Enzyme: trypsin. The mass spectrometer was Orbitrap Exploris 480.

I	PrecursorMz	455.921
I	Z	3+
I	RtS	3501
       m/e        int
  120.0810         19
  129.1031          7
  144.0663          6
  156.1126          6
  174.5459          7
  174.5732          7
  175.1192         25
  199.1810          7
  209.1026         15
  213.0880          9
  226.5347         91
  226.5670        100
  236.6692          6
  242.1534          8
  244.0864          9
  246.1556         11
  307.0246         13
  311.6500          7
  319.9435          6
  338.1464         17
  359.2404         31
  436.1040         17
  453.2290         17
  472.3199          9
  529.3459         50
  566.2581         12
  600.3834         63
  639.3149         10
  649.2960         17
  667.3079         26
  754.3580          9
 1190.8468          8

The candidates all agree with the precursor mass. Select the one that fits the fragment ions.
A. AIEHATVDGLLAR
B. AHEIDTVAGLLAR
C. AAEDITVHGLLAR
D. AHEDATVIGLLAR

It is B, AHEIDTVAGLLAR. Matching the b and y ions to the spectrum gives 6 for A, 11 for B, 6 for C and 8 for D.

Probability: 99%
Annotated peaks: y6 = 600.3834, y5 = 529.3459, y3 = 359.2404, b6 = 667.3079, y1 = 175.1192, b3 = 338.1464, b6-H2O = 649.2960, b2 = 209.1026, b5 = 566.2581, y2 = 246.1556, a6 = 639.3149, y4 = 472.3199, y4++ = 236.6692